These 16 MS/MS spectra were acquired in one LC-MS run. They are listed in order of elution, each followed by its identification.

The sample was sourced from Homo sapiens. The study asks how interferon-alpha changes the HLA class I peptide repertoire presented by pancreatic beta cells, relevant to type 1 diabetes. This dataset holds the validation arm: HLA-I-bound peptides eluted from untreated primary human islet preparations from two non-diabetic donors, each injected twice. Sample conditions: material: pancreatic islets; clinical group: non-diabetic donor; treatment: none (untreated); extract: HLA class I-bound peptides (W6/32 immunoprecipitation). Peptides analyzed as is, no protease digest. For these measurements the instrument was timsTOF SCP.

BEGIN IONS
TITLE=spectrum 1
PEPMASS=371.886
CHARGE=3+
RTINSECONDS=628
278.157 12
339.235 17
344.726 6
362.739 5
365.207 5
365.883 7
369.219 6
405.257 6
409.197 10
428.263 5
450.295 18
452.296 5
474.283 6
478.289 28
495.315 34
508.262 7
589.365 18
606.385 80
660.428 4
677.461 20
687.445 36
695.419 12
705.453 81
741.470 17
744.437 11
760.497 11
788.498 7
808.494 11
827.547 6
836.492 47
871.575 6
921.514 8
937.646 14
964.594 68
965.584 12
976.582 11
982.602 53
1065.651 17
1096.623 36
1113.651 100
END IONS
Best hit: HRALKVMKM
Estimated confidence: secure, 99%
Mods: none
Protein match: Translocation protein SEC62 (SEC62, Q99442)
Organism: Homo sapiens
Residues the ladder does not order: R2-A3
Ions assigned: {"y2": 278.16, "b3": 365.21, "precursor-H2O+++": 365.88, "y3": 409.20, "a4": 450.30, "b8-NH3++": 474.28, "b4": 478.29, "y4": 508.26, "b5-NH3": 589.37, "b5": 606.39, "a6": 677.46, "b6-H2O": 687.45, "b6": 705.45, "a7": 808.49, "b7": 836.49, "b8": 964.59, "b8 iso1": 965.58, "y8": 976.58, "precursor": 1113.65}

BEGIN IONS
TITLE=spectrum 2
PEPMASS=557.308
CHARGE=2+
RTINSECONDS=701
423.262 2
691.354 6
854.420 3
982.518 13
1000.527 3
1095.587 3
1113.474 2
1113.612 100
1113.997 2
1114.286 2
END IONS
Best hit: RQYKDYKI
Estimated confidence: probable, 90%
Mods: none
Protein match: Protein arginine N-methyltransferase 1 (PRMT1, Q99873)
Organism: Homo sapiens
Residues the ladder does not order: R1-D5
Ions assigned: {"y3": 423.26, "b5": 691.35, "b6": 854.42, "b7": 982.52, "precursor": 1113.61}

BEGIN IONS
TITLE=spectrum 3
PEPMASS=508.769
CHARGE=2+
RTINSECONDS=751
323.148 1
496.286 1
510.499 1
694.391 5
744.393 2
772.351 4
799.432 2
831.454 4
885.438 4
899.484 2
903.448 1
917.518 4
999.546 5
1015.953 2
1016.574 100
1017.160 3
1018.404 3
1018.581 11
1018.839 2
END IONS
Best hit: GQHPSQHLI
Estimated confidence: probable, 90%
Mods: none
Protein match: Vezatin (VEZT, Q9HBM0)
Organism: Homo sapiens
Residues the ladder does not order: G1-Q2, P4-H7
Ions assigned: {"b3": 323.15, "y6": 694.39, "b7": 772.35, "y7": 831.45, "b8": 885.44}

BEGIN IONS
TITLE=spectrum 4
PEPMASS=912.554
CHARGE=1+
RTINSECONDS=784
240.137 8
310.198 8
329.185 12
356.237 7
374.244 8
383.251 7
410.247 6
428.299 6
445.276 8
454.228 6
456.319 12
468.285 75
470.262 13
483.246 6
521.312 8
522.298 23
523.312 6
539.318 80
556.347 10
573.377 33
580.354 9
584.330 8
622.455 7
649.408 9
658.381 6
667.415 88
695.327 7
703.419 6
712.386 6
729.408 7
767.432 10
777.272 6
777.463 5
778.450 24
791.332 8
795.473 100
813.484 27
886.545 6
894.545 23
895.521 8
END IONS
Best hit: PLEKAKQV
Estimated confidence: secure, 99%
Mods: none
Residues the ladder does not order: P1-E3
Ions assigned: {"int. EKA": 329.19, "y3": 374.24, "y4": 445.28, "b4": 468.29, "b5-H2O": 521.31, "b5-NH3": 522.30, "b5": 539.32, "y5-NH3": 556.35, "y5": 573.38, "b6-H2O": 649.41, "b6": 667.42, "b7-H2O": 777.46, "b7-NH3": 778.45, "b7": 795.47, "precursor-H2O": 894.55, "precursor-NH3": 895.52}

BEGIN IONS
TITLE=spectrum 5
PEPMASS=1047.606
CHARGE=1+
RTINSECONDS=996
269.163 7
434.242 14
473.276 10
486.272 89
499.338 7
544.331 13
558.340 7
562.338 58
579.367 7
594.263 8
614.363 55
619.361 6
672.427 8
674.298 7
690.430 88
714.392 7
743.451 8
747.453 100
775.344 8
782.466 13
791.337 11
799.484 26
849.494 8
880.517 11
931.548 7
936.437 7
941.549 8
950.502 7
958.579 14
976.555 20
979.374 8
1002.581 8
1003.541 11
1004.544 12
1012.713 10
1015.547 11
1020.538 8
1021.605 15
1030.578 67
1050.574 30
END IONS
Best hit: TFGKKKGPNA
Estimated confidence: secure, 99%
Mods: none
Protein match: Ubiquitin-like FUBI-ribosomal protein eS30 fusion protein (FAU, P62861)
Organism: Homo sapiens
Residues the ladder does not order: T1-F2, G3-K4, P8-A10
Ions assigned: {"b4": 434.24, "y5": 486.27, "b5-H2O": 544.33, "b5": 562.34, "y6": 614.36, "b6-H2O": 672.43, "b6": 690.43, "b7": 747.45, "y8-NH3": 782.47, "y8": 799.48, "precursor-NH3": 1030.58}

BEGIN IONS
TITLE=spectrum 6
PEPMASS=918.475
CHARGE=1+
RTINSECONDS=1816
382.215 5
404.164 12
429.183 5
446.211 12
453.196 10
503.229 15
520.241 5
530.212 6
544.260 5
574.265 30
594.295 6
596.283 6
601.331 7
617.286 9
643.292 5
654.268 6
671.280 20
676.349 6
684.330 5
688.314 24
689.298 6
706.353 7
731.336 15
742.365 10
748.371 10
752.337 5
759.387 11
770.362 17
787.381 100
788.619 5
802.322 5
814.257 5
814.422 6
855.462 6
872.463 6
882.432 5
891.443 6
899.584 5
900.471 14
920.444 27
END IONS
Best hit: AVM(ox)QGANVL
Estimated confidence: secure, 99%
Mods: oxidation on M3
Protein match: DAZ-associated protein 2 (DAZAP2, Q15038)
Organism: Homo sapiens
Residues the ladder does not order: A1-V2
Ions assigned: {"b4-CH4SO": 382.22, "int. M(ox)QGA": 404.16, "b4-NH3": 429.18, "b4": 446.21, "b5": 503.23, "b6": 574.27, "y6": 601.33, "b7-NH3": 671.28, "b7": 688.31, "y7-NH3": 731.34, "y7": 748.37, "a8": 759.39, "b8-NH3": 770.36, "b8": 787.38, "precursor-H2O": 900.47}

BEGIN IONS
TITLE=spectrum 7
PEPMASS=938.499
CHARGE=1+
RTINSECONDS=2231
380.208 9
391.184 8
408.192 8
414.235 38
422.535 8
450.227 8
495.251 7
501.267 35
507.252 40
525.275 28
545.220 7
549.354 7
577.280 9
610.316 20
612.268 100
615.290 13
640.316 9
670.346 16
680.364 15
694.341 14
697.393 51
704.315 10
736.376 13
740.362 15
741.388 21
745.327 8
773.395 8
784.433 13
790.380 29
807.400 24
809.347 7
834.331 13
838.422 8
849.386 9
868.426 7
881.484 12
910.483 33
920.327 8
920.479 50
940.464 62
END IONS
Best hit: GPSPVSPNAL
Estimated confidence: secure, 99%
Mods: none
Protein match: Disabled homolog 2-interacting protein (DAB2IP, Q5VWQ8)
Organism: Homo sapiens
Residues the ladder does not order: P4-V5, P7-N8
Ions assigned: {"y4": 414.24, "y5": 501.27, "b6-H2O": 507.25, "b6": 525.28, "y7-NH3": 680.36, "y7": 697.39, "b8": 736.38, "y8": 784.43, "b9-NH3": 790.38, "b9": 807.40, "y9": 881.48, "precursor-H2O": 920.48}

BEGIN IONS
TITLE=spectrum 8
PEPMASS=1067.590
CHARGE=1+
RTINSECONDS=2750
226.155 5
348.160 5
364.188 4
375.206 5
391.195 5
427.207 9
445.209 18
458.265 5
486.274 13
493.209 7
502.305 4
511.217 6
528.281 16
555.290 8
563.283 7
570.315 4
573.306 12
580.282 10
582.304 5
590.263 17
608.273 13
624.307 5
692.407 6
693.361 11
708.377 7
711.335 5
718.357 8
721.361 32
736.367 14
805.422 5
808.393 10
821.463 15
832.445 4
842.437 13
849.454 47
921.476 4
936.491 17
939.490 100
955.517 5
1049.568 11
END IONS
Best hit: KPPYSYISL
Estimated confidence: secure, 99%
Mods: none
Residues the ladder does not order: P3-Y4
Ions assigned: {"b2": 226.16, "int. PYS": 348.16, "int. SYI": 364.19, "int. PPYS": 445.21, "b4": 486.27, "int. PYSY": 511.22, "b5-H2O": 555.29, "b5": 573.31, "y5": 582.30, "int. PPYSY": 608.27, "int. PYSYI": 624.31, "a6": 708.38, "int. PYSYIS": 711.34, "b6-H2O": 718.36, "int. PPYSYI": 721.36, "b6": 736.37, "a7": 821.46, "b7-NH3": 832.45, "y7": 842.44, "b7": 849.45, "y8-H2O": 921.48, "b8": 936.49, "y8": 939.49, "precursor-H2O": 1049.57}

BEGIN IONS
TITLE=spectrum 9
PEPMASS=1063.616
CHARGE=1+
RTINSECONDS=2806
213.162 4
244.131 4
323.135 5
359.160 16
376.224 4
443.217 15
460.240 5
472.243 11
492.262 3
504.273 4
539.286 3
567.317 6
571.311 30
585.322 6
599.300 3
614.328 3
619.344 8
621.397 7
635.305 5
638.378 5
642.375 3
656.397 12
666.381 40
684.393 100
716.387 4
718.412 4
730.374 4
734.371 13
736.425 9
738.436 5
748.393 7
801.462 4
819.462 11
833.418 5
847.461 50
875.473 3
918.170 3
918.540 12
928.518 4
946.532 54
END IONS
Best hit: VLDDKLYVV
Estimated confidence: secure, 99%
Mods: none
Protein match: Kelch-like protein 5 (KLHL5, Q96PQ7)
Organism: Homo sapiens
Residues the ladder does not order: V1-L2
Ions assigned: {"b2": 213.16, "int. DK": 244.13, "int. DDK": 359.16, "int. LYV": 376.22, "b4": 443.22, "int. LDDK": 472.24, "b5": 571.31, "y5": 621.40, "a6": 656.40, "b6-H2O": 666.38, "b6": 684.39, "y6-H2O": 718.41, "y6": 736.43, "a7": 819.46, "b7": 847.46, "a8": 918.54, "b8-H2O": 928.52, "b8": 946.53}

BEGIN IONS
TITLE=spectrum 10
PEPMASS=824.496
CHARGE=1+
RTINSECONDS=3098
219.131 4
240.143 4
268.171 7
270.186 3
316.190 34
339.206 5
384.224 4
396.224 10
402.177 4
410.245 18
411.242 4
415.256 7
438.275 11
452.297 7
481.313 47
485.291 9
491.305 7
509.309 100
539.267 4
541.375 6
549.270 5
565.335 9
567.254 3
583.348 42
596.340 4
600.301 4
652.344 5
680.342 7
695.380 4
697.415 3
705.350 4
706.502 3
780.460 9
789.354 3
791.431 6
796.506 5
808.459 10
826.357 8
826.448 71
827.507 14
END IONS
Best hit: GIAPAVPSI
Estimated confidence: probable, 95%
Mods: none
Protein match: Histone deacetylase 4 (HDAC4, P56524)
Organism: Homo sapiens
Residues the ladder does not order: G1-A3, S8-I9
Ions assigned: {"y2": 219.13, "int. PAV": 268.17, "y3": 316.19, "b4": 339.21, "b5": 410.25, "b5 iso1": 411.24, "y4": 415.26, "a6": 481.31, "b6-H2O": 491.31, "b6": 509.31, "y6-H2O": 565.34, "y6": 583.35}

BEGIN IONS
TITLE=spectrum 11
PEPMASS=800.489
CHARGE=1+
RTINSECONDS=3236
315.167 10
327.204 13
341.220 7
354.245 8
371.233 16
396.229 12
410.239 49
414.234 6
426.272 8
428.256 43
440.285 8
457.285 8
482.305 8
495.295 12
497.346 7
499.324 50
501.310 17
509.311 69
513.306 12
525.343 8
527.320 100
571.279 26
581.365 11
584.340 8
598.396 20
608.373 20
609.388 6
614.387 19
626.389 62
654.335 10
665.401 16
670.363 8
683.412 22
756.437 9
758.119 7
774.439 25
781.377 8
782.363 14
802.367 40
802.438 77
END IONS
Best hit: SVLAGVVGV
Estimated confidence: secure, 99%
Mods: none
Protein match: Guanylate cyclase soluble subunit alpha-2 (GUCY1A2, P33402)
Organism: Homo sapiens
Residues the ladder does not order: S1-V2
Ions assigned: {"int. AGVV": 327.20, "int. VLAG": 341.22, "b4": 371.23, "b5-H2O": 410.24, "b5": 428.26, "a6": 499.32, "y6": 501.31, "b6-H2O": 509.31, "b6": 527.32, "a7": 598.40, "b7-H2O": 608.37, "y7": 614.39, "b7": 626.39, "b8-H2O": 665.40, "b8": 683.41}

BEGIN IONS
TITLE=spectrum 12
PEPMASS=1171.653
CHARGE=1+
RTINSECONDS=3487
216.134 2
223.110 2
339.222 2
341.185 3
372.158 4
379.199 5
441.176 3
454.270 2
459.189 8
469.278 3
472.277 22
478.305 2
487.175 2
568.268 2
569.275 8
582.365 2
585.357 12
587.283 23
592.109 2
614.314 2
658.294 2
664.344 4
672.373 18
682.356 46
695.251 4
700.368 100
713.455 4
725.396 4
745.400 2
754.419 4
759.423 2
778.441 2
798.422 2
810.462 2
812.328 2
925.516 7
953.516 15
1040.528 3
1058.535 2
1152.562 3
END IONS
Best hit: (pyro)-QPYSKLPGVSL
Estimated confidence: secure, 99%
Mods: cyclisation to pyroglutamate on the N-terminus
Protein match: Ceramide glucosyltransferase (UGCG, Q16739)
Organism: Homo sapiens
Residues the ladder does not order: Q1-Y3, P7-V9
Ions assigned: {"int. SK": 216.13, "int. PGVS": 341.19, "b3": 372.16, "int. YSK": 379.20, "y5-H2O": 454.27, "b4": 459.19, "y5": 472.28, "b5-H2O": 569.28, "y6": 585.36, "b5": 587.28, "a6": 672.37, "b6-H2O": 682.36, "b6": 700.37, "y7": 713.46, "a9": 925.52, "b9": 953.52, "b10": 1040.53}

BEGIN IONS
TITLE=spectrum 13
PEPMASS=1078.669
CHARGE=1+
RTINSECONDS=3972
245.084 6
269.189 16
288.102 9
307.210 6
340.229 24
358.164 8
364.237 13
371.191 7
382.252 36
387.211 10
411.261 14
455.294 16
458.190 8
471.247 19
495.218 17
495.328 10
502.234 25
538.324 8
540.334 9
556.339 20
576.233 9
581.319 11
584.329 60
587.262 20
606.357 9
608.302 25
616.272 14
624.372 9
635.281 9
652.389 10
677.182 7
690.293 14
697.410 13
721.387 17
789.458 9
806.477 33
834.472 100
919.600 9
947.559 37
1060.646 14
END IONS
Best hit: IILDEIHLL
Estimated confidence: probable, 90%
Alternatives: LIIDEIHLL - outside chance, 10%
The sequence fits with Ile and with Leu.
Mods: none
Residues the ladder does not order: I1-D4
Ions assigned (top candidate): {"int. LDE": 358.16, "y3-H2O": 364.24, "y3": 382.25, "b4": 455.29, "int. ILDE": 471.25, "int. DEIH": 495.22, "y4": 495.33, "a5": 556.34, "b5": 584.33, "y5-H2O": 606.36, "y5": 624.37, "b6": 697.41, "y6-H2O": 721.39, "a7": 806.48, "b7": 834.47, "b8": 947.56, "precursor-H2O": 1060.65}

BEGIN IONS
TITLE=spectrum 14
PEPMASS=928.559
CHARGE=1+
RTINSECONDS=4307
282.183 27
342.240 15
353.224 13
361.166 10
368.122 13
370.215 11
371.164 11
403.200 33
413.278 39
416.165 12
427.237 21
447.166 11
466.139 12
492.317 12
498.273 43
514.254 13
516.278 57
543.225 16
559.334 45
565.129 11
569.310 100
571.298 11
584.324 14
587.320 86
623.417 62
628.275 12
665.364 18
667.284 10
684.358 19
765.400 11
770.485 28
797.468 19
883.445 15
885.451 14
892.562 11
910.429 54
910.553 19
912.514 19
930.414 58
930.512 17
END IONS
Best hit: ASFPLAPLL
Estimated confidence: secure, 99%
Mods: none
Residues the ladder does not order: A1-S2, P7-L8
Ions assigned: {"int. PLA": 282.18, "y3": 342.24, "b4": 403.20, "y4": 413.28, "int. PLAPL": 492.32, "b5-H2O": 498.27, "b5": 516.28, "a6": 559.33, "b6-H2O": 569.31, "b6": 587.32, "y6": 623.42, "y7": 770.49, "b8": 797.47, "precursor-H2O": 910.55}

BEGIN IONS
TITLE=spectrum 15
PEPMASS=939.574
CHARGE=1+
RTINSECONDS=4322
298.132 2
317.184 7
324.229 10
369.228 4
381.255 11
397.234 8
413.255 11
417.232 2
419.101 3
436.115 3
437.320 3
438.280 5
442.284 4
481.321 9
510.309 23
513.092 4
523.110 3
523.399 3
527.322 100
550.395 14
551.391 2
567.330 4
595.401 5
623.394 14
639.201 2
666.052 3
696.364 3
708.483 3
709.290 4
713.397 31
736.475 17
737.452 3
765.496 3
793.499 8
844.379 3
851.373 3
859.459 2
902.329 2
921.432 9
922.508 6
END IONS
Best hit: LLWPILGGA
Estimated confidence: secure, 99%
Mods: none
Protein match: Tumor necrosis factor receptor superfamily member 12A (TNFRSF12A, Q9NP84)
Organism: Homo sapiens
Residues the ladder does not order: G8-A9
Ions assigned: {"y4": 317.18, "int. PIL": 324.23, "int. PILG": 381.26, "b3": 413.26, "b4": 510.31, "y6": 527.32, "a5": 595.40, "b5": 623.39, "a6": 708.48, "y7": 713.40, "b6": 736.48, "a7": 765.50, "b7": 793.50}

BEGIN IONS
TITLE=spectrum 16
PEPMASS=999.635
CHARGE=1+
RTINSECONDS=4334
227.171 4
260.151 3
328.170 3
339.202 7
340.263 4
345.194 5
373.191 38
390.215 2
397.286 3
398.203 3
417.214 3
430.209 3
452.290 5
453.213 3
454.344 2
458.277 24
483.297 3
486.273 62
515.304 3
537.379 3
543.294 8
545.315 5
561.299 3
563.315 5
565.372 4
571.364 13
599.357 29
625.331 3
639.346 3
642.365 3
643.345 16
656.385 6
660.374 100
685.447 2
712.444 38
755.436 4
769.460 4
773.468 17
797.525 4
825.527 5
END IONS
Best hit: ILLPQFLGV
Estimated confidence: secure, 99%
Mods: none
Protein match: Tetraspanin-15 (TSPAN15, O95858)
Organism: Homo sapiens
Residues the ladder does not order: G8-V9
Ions assigned: {"b2": 227.17, "int. LPQ": 339.20, "b3": 340.26, "int. PQF": 373.19, "int. LLPQ": 452.29, "int. LPQF": 486.27, "a5": 537.38, "int. PQFLG": 543.29, "y5": 563.32, "b5": 565.37, "y6-NH3": 643.35, "y6": 660.37, "b6": 712.44, "y7": 773.47, "a7": 797.53, "b7": 825.53}